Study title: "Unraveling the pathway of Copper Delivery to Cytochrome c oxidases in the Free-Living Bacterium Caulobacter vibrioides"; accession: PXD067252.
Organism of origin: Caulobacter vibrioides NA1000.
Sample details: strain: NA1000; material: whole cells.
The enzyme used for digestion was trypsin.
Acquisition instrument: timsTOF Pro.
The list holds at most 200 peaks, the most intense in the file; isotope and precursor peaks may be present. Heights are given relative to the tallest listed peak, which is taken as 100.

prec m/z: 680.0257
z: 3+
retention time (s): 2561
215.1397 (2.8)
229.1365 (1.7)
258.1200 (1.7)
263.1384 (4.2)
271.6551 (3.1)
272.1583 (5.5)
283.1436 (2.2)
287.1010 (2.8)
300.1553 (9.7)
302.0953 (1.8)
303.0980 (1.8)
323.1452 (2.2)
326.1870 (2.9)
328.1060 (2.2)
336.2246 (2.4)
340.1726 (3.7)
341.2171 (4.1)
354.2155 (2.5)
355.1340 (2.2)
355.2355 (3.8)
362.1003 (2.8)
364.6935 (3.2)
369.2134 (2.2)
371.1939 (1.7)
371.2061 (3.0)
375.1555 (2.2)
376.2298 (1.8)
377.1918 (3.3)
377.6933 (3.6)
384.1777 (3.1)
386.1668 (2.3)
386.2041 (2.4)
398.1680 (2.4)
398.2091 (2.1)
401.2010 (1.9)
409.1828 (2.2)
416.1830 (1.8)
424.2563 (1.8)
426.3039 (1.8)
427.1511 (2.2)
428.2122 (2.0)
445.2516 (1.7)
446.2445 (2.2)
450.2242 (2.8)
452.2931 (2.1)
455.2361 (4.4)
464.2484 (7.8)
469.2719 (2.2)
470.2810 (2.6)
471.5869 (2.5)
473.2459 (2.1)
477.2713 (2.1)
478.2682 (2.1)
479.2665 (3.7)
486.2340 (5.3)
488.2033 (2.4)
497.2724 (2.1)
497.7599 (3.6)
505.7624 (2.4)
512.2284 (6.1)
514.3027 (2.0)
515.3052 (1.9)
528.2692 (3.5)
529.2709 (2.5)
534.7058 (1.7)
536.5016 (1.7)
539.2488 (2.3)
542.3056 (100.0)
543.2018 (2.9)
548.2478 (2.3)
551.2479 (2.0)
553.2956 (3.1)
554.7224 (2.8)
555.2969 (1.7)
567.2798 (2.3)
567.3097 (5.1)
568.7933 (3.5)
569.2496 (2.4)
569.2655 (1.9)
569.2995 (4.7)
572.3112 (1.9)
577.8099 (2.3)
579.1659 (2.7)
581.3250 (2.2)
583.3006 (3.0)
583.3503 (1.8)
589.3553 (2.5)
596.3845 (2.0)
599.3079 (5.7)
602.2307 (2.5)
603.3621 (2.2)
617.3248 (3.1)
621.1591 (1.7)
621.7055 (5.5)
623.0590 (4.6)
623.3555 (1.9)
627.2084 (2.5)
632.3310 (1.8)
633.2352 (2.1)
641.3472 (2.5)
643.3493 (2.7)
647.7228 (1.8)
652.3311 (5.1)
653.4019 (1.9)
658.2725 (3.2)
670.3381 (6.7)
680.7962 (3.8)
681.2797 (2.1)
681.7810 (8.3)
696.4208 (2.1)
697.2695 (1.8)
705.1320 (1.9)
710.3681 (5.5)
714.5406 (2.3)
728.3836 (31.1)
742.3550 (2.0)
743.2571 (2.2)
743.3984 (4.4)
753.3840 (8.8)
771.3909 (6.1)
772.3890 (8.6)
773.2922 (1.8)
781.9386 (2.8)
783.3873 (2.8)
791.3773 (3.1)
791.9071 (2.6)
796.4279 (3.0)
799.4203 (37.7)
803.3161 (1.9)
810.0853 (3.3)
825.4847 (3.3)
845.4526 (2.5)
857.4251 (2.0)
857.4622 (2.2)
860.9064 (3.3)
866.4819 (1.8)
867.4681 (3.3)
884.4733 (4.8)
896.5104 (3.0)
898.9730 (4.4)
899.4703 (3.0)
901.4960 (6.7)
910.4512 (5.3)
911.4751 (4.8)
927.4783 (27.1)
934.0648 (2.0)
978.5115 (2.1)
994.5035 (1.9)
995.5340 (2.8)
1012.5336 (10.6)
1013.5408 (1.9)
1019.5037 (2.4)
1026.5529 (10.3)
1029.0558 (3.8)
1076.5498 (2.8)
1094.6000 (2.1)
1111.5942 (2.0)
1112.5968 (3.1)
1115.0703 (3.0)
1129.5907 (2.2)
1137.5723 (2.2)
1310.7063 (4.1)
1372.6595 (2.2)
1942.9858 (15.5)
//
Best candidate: LGEDALATLQVQAWPGNVR - near certain, 98%
Modifications: none
Mass error: -4.4 ppm
Bonds covered: 11 of 18
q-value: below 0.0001
Protein match: Nitrogen assimilation regulatory protein ntrX (ntrX, A0A0H3C963)
Position in protein: 339-357
Species: Caulobacter vibrioides
Measured neutral mass: 2037.055 Da
Stretches of unproven order: L1-E3, D4-L6, G16-R19
Annotated peaks: TL internal (215.1397) | y_5-NH3 2+ (263.1384) | y_5 2+ (271.6551) | a_3 (272.1583) | b_3 (300.1553) | LQV internal (341.2171) | y_6 2+ (364.6935) | DALA internal (371.1939) | y_3-NH3 (371.2061) | y_4 (445.2516) | y_8 2+ (464.2484) | y_5 (542.3056) | y_10-NH3 2+ (569.2995) | y_10 2+ (577.8099) | b_6 (599.3079) | b_7-H2O (652.3311) | b_7 (670.3381) | y_6 (728.3836) | a_8 (743.3984) | b_8-H2O (753.3840) | b_8 (771.3909) | y_7 (799.4203) | b_9 (884.4733) | y_8-NH3 (910.4512) | y_8 (927.4783) | b_10-H2O (994.5035) | b_10 (1012.5336) | b_10 isotope (1013.5408) | y_9 (1026.5529) | b_11 (1111.5942) | y_10-NH3 (1137.5723) | b_13 (1310.7063)